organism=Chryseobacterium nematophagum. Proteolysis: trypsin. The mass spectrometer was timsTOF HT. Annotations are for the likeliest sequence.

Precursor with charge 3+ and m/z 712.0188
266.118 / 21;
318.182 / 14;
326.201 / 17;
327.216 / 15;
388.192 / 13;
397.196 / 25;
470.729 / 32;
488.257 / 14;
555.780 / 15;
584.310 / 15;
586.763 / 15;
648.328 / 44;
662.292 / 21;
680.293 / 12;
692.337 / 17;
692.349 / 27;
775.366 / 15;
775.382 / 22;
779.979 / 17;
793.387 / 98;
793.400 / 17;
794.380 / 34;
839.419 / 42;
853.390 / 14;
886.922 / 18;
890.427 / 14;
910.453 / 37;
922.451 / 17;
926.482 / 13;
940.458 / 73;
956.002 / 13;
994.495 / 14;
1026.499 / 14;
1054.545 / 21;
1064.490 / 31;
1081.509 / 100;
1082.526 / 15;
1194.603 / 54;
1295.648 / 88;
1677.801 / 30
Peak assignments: 692.349 y6, 839.419 y7 +F, 910.453 y8 +A, 1081.509 y10 +GN, 1194.603 y11 +L, 680.293 b6, 793.387 b7 +L, 397.196 b7++, 940.458 b8 +F, 470.729 b8++, 555.780 b10++ +LG, 1295.648 b12 +NA, 648.328 b12++, 1064.490 y10-NH3, 662.292 b6-H2O, 775.366 b7-H2O, 388.192 b7-H2O++, 922.451 b8-H2O, 318.182 internal FLG
First choice: HQPESTLFLGNAFDTEISK (90%)
Calculated mass: 2133.0378 Da
Error: -1.5 ppm
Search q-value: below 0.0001
Protein's organism: Chryseobacterium nematophagum
Neutral mass: 2133.035 Da